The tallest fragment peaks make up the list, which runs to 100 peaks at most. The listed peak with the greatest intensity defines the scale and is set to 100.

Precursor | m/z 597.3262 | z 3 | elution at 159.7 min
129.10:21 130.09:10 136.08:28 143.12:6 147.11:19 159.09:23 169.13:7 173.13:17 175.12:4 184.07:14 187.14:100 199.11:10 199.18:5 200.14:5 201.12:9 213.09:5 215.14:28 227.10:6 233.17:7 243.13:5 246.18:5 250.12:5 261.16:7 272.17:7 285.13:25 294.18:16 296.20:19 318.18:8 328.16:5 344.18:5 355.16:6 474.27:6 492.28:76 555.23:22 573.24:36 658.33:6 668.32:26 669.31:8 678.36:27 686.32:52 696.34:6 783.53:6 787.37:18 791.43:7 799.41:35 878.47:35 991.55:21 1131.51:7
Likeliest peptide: HFSNSLIISLWPTFK, 0.99
Elemental formula: C87H128N20O21
Theoretical neutral mass: 1788.9563 Da
Precursor mass error: +0.3 ppm
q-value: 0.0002
Organism: Saccharomyces cerevisiae
Precursor neutral mass: 1788.957 Da
Annotation: y1-H2O = 129.10, y1-NH3 = 130.09, y1 = 147.11, imm. W = 159.09, internal SL-CO = 173.13, internal PT = 199.11, internal SL = 201.12, b2 = 285.13, y2 = 294.18, y4-H2O = 474.27, y4 = 492.28, b5-H2O = 555.23, b5 = 573.24, a6 = 658.33, b6-H2O = 668.32, y5 = 678.36, b6 = 686.32, y6 = 791.43, b7 = 799.41, y7 = 878.47, y8 = 991.55

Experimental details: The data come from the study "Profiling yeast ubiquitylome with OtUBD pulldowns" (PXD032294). The biological source of the sample is Saccharomyces cerevisiae. The digest was prepared with trypsin. MS/MS acquired on Q Exactive.